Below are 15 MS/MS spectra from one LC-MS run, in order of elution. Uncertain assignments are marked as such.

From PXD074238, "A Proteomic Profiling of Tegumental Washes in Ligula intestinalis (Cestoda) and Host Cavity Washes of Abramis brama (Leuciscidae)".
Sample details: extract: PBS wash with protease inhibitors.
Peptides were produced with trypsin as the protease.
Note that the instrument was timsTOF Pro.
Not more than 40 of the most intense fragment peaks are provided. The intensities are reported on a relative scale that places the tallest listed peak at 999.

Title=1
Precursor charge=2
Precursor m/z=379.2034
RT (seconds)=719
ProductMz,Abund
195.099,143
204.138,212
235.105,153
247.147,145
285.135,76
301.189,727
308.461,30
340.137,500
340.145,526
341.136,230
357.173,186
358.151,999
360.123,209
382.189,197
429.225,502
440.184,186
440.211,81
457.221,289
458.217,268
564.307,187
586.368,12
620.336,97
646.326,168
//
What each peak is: 204.138 is y2 +GK; 301.189 is y3 +P; 620.336 is y6 +GYV; 358.151 is b3 +HGY; 457.221 is b4 +V; 340.137 is b3-H2O; 429.225 is a4
Proposed peptide: HGYVPGK
Confidence: low, 55%
Also possible: none

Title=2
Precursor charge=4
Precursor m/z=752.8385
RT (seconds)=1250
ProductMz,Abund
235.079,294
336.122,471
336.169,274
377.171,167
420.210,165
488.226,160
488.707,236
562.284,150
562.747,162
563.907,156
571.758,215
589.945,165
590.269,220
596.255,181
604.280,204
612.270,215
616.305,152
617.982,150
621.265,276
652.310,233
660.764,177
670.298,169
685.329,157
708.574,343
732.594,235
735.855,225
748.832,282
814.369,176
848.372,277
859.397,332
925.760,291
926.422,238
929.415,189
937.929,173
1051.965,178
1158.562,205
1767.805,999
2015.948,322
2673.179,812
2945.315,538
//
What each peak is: 652.310 is y11++; 1767.805 is y15; 589.945 is y15+++; 2015.948 is y17 +FT; 859.397 is y22+++; 2673.179 is y23 +P; 235.079 is b2 +SM(ox); 336.122 is b3 +T; 621.265 is b11++; 1051.965 is b19++; 926.422 is y16-NH3++; 488.707 is b9-NH3++; 612.270 is b11-H2O++; 336.169 is internal TPH
Proposed peptide: SM(ox)TPHQHASFTPETHPDKGLESNQC(cam)R
Confidence: fairly high, 90%
Also possible: none
Precursor error: -1.7 ppm; Share of listed intensity explained: 48%; Cleavages seen: 7 of 25

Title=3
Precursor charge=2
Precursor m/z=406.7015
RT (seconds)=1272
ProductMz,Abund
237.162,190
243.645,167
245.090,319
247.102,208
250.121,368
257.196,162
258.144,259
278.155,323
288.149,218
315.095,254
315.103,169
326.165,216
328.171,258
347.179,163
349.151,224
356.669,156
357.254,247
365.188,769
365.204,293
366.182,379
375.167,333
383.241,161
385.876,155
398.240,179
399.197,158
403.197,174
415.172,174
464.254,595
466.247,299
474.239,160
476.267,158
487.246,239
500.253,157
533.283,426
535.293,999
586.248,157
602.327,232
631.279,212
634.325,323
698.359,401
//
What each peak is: 278.155 is y2 +MK; 365.188 is y3 +S; 464.254 is y4 +V; 535.293 is y5 +A; 698.359 is y6 +Y; 349.151 is b3 +NYA; 347.179 is y3-H2O; 250.121 is a2; 258.144 is internal AVS
Proposed peptide: NYAVSMK
Confidence: fairly high, 85%
Also possible: none
Precursor error: -1.7 ppm; Share of listed intensity explained: 37%; Cleavages seen: 5 of 6

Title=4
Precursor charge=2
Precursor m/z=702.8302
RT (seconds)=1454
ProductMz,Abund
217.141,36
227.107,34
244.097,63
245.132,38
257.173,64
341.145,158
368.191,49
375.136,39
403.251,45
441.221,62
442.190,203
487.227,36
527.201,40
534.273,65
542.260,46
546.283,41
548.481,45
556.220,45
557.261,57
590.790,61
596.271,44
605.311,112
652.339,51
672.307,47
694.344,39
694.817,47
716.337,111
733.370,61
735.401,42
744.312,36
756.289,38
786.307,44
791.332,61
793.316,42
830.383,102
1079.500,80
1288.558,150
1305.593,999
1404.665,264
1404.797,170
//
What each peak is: 534.273 is y4; 605.311 is y5 +A; 733.370 is y6 +Q; 1079.500 is y9 +NTM; 1305.593 is y11 +PE; 672.307 is b6; 716.337 is y6-NH3; 1404.665 is prec; 341.145 is internal PEN
Proposed peptide: VPENTMQAMQQK
Confidence: fairly high, 85%
Also possible: none
Precursor error: -5.6 ppm; Share of listed intensity explained: 50%; Cleavages seen: 5 of 11

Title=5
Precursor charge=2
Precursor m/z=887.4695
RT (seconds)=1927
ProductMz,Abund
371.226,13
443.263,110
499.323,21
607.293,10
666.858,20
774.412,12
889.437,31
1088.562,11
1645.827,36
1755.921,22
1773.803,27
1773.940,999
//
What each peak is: 443.263 is y4; 774.412 is y7 +SMI; 889.437 is y8 +D; 1645.827 is y15; 371.226 is b3 +KLE; 499.323 is b4 +K
Proposed peptide: KLEKGESIDSMIPAQK
Confidence: fairly high, 90%
Also possible: none
Precursor error: -5.5 ppm; Share of listed intensity explained: 17%; Cleavages seen: 6 of 15

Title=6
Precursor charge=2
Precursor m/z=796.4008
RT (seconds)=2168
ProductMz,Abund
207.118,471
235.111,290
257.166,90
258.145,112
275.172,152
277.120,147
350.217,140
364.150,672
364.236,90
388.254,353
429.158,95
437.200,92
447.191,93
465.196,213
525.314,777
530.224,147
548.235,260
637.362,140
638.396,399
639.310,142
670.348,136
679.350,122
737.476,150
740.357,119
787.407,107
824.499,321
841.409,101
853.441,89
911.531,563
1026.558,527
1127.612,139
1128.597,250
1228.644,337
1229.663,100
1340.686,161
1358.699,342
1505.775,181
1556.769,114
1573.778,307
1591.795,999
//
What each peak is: 1026.558 is y9; 1127.612 is y10 +T; 1228.644 is y11 +T; 679.350 is y12++ +E; 235.111 is b2 +SF; 364.150 is b3 +E; 465.196 is b4 +T; 853.441 is y7-NH3; 1340.686 is y12-NH3; 670.348 is y12-H2O++; 447.191 is b4-H2O; 548.235 is b5-H2O; 207.118 is a2; 787.407 is prec-H2O++; 1591.795 is prec; 258.145 is internal TVG
Proposed peptide: SFETTVGYFGMKPK
Confidence: fairly high, 90%
Also possible: none
Precursor error: +7.4 ppm; Share of listed intensity explained: 47%; Cleavages seen: 4 of 13

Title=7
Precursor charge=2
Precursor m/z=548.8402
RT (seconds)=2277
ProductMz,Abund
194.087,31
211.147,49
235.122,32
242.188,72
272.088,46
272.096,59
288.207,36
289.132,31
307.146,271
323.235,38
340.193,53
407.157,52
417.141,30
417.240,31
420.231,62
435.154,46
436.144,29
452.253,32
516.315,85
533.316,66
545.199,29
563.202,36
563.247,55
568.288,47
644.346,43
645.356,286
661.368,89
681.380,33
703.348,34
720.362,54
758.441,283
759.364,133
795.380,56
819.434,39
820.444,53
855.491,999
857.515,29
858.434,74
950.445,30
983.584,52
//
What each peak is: no ion series assigned
Proposed peptide: no peptide assigned

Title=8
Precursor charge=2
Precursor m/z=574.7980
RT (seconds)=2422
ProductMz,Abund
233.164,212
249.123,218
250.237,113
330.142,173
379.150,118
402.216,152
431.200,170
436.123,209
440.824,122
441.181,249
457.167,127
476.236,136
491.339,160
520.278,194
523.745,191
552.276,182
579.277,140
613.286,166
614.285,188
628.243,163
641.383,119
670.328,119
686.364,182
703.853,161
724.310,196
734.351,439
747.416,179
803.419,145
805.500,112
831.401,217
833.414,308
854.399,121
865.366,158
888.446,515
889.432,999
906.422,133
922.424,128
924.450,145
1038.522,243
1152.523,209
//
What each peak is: no ion series assigned
Proposed peptide: no peptide assigned

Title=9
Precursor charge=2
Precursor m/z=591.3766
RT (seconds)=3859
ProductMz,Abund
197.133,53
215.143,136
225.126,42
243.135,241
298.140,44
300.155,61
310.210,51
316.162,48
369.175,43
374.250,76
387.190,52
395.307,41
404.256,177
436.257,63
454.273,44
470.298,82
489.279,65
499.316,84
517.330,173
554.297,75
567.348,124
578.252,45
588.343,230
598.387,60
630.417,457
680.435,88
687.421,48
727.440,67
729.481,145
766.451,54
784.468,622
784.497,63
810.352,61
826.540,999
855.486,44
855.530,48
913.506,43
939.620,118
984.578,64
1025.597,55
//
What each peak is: 404.256 is y4; 517.330 is y5 +I; 630.417 is y6 +L; 729.481 is y7 +V; 826.540 is y8 +P; 939.620 is y9 +L; 243.135 is b2 +EL; 499.316 is y5-H2O; 225.126 is b2-H2O; 215.143 is a2; 310.210 is internal LPV; 567.348 is internal PVLISG
Proposed peptide: ELLPVLISGIK
Confidence: fairly high, 95%
Also possible: none
Precursor error: -3.8 ppm; Share of listed intensity explained: 54%; Cleavages seen: 6 of 10

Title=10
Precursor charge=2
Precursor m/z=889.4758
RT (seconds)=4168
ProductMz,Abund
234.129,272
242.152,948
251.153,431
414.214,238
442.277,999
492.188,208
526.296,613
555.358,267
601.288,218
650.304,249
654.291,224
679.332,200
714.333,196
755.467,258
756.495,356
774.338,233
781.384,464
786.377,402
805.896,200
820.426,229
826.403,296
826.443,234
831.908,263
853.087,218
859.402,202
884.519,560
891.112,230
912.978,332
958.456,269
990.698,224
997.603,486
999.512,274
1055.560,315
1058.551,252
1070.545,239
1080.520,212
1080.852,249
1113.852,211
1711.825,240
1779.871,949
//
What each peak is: 442.277 is y4; 555.358 is y5 +L; 755.467 is y7 +SL; 884.519 is y8 +E; 997.603 is y9 +L; 242.152 is b2 +IQ; 650.304 is b6
Proposed peptide: IQYSSAMLESLLPGIR
Confidence: fairly high, 90%
Also possible: none
Precursor error: -4.1 ppm; Share of listed intensity explained: 28%; Cleavages seen: 7 of 15

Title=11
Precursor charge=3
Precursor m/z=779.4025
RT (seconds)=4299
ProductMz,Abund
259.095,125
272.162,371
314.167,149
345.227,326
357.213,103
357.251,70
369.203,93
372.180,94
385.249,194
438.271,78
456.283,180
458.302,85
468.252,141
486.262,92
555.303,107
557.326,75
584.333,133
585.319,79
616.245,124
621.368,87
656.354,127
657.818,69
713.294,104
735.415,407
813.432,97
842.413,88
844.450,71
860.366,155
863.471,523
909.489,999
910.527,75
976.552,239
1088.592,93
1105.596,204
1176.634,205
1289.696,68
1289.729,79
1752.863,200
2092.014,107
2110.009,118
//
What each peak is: 369.203 is y3 +HGR; 555.303 is y5 +SV; 656.354 is y6 +T; 909.489 is y9 +PGV; 1752.863 is y16; 2110.009 is y19 +EEV; 584.333 is b5; 842.413 is b7 +EE; 2092.014 is y19-H2O; 372.180 is internal IEE
Proposed peptide: LIEEVEEMLNNLPGVTSVHGR
Confidence: fairly high, 90%
Also possible: none
Precursor error: +0.6 ppm; Share of listed intensity explained: 31%; Cleavages seen: 7 of 20

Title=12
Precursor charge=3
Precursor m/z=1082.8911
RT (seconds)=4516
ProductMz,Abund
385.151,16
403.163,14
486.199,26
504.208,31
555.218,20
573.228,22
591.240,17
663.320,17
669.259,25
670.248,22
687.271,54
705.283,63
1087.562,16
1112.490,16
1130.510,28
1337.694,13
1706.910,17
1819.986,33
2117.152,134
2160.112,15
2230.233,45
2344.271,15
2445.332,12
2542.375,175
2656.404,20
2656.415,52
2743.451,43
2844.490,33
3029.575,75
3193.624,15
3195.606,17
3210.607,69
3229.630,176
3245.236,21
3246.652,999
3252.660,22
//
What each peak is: 663.320 is y5; 1087.562 is y9; 1337.694 is y11 +HL; 1706.910 is y14 +QQI; 1819.986 is y15 +L; 2117.152 is y18 +PTV; 2230.233 is y19 +L; 2344.271 is y20 +N; 2445.332 is y21 +T; 2542.375 is y22 +P; 2656.415 is y23 +N; 2743.451 is y24 +S; 2844.490 is y25 +T; 403.163 is b3 +ESW; 504.208 is b4 +T; 591.240 is b5 +S; 705.283 is b6 +N; 1130.510 is b10; 2160.112 is b19; 385.151 is b3-H2O; 486.199 is b4-H2O; 573.228 is b5-H2O; 687.271 is b6-H2O; 1112.490 is b10-H2O; 3246.652 is prec
Proposed peptide: ESWTSNPTNLPTVLQQIHLPIVDQSIC(cam)R
Confidence: fairly high, 90%
Also possible: none
Precursor error: +0.4 ppm; Share of listed intensity explained: 80%; Cleavages seen: 13 of 27

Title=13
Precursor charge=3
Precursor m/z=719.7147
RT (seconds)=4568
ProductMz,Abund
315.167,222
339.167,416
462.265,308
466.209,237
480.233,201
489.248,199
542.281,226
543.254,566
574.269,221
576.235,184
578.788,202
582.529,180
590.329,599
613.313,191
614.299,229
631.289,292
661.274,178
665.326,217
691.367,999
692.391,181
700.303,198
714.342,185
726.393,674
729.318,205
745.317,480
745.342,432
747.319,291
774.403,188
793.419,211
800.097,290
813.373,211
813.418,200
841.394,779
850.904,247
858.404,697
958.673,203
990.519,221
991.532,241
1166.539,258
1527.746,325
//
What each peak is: 462.265 is y4; 590.329 is y5 +Q; 691.367 is y6 +T; 990.519 is y9 +ADL; 631.289 is b7; 745.342 is b8 +N; 858.404 is b9 +I; 339.167 is b4-NH3; 841.394 is b9-NH3; 315.167 is internal GLGS
Proposed peptide: QGGLGSMNIPLVADLTQSISR
Confidence: fairly high, 90%
Also possible: none
Precursor error: -1.7 ppm; Share of listed intensity explained: 39%; Cleavages seen: 7 of 20

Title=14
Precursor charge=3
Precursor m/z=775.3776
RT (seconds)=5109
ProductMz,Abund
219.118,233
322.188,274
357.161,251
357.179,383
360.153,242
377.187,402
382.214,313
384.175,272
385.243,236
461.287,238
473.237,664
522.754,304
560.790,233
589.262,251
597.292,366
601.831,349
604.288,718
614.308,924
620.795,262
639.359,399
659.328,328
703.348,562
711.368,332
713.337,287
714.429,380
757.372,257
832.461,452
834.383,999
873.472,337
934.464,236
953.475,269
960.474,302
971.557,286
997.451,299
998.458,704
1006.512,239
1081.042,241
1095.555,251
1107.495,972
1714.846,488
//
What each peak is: 604.288 is y4; 703.348 is y5 +V; 834.383 is y6 +M; 997.451 is y7 +Y; 385.243 is b4; 614.308 is b6 +ND; 711.368 is b7 +P; 597.292 is b6-NH3; 357.179 is internal DLQ; 360.153 is internal DPF; 473.237 is internal DPFI
Proposed peptide: VTAINDPFIDLQYMVYM(ox)FK
Confidence: fairly high, 90%
Also possible: none
Precursor error: -6.8 ppm; Share of listed intensity explained: 37%; Cleavages seen: 7 of 18

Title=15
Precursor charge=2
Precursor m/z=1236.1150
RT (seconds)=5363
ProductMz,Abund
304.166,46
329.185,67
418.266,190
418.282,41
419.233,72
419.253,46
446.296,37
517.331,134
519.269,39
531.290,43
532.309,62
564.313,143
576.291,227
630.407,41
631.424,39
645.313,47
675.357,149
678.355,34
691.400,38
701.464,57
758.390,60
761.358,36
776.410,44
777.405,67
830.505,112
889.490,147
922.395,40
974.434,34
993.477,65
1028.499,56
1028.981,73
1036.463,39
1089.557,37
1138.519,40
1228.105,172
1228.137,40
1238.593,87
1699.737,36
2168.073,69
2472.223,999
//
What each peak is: 418.266 is y4; 517.331 is y5 +V; 630.407 is y6 +L; 701.464 is y7 +A; 830.505 is y8 +E; 2168.073 is y19; 304.166 is b3 +FGV; 564.313 is b5 +LF; 678.355 is b6 +N; 1036.463 is b9 +DDQ
Proposed peptide: FGVLFNDDQC(cam)ANLFEALVGTLK
Confidence: fairly high, 90%
Also possible: none
Precursor error: -1.9 ppm; Share of listed intensity explained: 23%; Cleavages seen: 9 of 21